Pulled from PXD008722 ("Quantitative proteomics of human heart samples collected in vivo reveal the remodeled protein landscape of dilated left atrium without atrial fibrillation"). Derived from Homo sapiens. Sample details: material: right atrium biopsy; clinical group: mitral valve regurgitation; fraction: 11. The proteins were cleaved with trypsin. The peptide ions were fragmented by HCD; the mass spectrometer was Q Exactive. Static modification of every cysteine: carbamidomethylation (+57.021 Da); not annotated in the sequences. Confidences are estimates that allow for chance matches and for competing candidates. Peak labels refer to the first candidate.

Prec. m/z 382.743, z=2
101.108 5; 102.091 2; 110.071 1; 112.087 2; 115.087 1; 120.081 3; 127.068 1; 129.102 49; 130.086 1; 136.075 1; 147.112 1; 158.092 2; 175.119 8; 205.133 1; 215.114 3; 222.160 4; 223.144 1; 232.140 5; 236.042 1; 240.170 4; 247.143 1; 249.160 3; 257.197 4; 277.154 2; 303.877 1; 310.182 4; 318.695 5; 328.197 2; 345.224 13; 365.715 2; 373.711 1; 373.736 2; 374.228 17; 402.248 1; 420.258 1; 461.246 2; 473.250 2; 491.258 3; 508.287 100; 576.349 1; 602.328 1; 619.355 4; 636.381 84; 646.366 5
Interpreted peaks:
ion	m/z
y1	175.12
y6	636.38
y6^2	318.70
y1-NH3	158.09
y6-NH3	619.36
y6-NH3^2	310.18
a1	101.11
parent-H2O^2	373.74
parent-NH3^2	374.23
immonium R-NH3	112.09
Matches:
* KGPPPIR, 35%
* other, 65%